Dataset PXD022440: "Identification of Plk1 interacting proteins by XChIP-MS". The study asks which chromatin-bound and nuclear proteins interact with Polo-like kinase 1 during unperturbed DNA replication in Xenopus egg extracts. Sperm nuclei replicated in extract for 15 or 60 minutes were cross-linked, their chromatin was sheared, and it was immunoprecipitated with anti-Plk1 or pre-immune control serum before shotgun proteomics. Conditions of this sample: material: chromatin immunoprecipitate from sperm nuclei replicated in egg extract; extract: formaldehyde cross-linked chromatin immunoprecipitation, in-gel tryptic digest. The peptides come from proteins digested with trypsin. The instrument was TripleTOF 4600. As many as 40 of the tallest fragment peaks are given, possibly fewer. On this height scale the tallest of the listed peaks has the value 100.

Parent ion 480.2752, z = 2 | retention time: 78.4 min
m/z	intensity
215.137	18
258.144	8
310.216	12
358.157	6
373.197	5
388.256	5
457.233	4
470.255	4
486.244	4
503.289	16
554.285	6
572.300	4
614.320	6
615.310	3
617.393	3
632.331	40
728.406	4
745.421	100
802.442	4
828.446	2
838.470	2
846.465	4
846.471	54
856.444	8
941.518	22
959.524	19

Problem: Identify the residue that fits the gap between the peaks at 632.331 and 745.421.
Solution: Between the peaks lies a gap of 113.090, matching leucine or isoleucine (L/I), for which the residue mass is 113.084.

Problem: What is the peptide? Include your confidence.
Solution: LTLEDLQK
Conf.: secure, 99%

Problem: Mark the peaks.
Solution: y6 = 745.421, y5 = 632.331, b2 = 215.137, y4 = 503.289, b3-H2O = 310.216, y2-NH3 = 258.144, b5-H2O = 554.285, y5-H2O = 614.320, y3 = 388.256, b5 = 572.300, y7 = 846.465, y5-NH3 = 615.310, y7-H2O = 828.446

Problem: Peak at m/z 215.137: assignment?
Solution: Ion: b2. m/z: 215.137. Corresponds to the first 2 residues (LT), charge 1+.